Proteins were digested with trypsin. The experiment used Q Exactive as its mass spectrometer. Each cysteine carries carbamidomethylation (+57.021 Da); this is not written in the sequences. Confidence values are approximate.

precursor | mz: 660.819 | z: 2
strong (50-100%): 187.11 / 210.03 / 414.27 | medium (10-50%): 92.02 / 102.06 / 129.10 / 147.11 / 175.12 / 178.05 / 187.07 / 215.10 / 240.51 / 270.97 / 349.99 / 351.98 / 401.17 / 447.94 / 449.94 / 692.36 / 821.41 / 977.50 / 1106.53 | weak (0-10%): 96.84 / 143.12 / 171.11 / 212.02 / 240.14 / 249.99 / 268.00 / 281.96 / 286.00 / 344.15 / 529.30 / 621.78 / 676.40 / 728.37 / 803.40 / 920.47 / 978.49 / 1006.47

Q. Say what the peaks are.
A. y1 +K (147.11), y4 +PGI (414.27), y5 +D (529.30), y6 +Y (692.36), y7 +E (821.41), y8 +V (920.47), y9 +G (977.50), b2 +DV (215.10), b3 +E (344.15), b4 +G (401.17), y1-H2O (129.10), y7-H2O (803.40), a2 (187.11), int. GI-CO (143.12), int. GI (171.11), int. EG (187.07), immonium E (102.06)

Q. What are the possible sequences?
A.
- DVEGVEYDPGIK (confident, 99%)

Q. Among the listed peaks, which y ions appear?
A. y1, y4, y5, y6, y7, y8 and y9.